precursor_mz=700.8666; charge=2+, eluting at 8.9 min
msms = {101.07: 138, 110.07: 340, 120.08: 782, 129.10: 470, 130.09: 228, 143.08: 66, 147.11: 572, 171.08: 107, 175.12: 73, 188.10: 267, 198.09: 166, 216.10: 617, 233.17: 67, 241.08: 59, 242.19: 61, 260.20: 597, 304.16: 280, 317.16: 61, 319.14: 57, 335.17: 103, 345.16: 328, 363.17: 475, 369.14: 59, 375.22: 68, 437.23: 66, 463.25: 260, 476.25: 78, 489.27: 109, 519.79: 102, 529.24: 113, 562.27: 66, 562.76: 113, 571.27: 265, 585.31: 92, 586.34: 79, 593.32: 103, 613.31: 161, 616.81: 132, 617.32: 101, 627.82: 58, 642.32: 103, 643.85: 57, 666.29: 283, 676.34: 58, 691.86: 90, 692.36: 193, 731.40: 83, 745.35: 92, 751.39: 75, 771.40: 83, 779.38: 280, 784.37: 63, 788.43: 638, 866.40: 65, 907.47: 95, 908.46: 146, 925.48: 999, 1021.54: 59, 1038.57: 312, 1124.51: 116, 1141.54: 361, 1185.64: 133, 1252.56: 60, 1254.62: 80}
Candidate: NTFIHGNKNDIK - 0.99
Modified residues: none; Elemental formula: C61H97N19O19; Calculated mass: 1399.7208 Da; Precursor mass error: -1.5 ppm; Matched intensity: 80%; Backbone bonds with an ion: 11 of 11; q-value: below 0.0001; Measured neutral mass: 1399.719 Da; Order not fixed by the main ion series: none
Fragment annotation: 147.11 [y1 +K], 260.20 [y2 +I], 375.22 [y3 +D], 489.27 [y4 +N], 731.40 [y6 +NK], 788.43 [y7 +G], 925.48 [y8 +H], 463.25 [y8 2+], 1038.57 [y9 +I], 519.79 [y9 2+], 1185.64 [y10 +F], 593.32 [y10 2+], 643.85 [y11 2+ +T], 216.10 [b2 +NT], 363.17 [b3 +F], 476.25 [b4 +I], 613.31 [b5 +H], 784.37 [b7 +GN], 1141.54 [b10 +KND], 571.27 [b10 2+], 1254.62 [b11 +I], 627.82 [b11 2+], 129.10 [y1-H2O], 130.09 [y1-NH3], 242.19 [y2-H2O], 771.40 [y7-NH3], 907.47 [y8-H2O], 908.46 [y8-NH3], 1021.54 [y9-NH3], 198.09 [b2-H2O], 345.16 [b3-H2O], 1124.51 [b10-NH3], 562.27 [b10-H2O 2+], 562.76 [b10-NH3 2+], 188.10 [a2], 335.17 [a3], 585.31 [a5], 691.86 [p-H2O 2+], 692.36 [p-NH3 2+], 110.07 [imm. H], 120.08 [imm. F]

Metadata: The enzyme used for digestion was trypsin. Instrument | Orbitrap Exploris 480.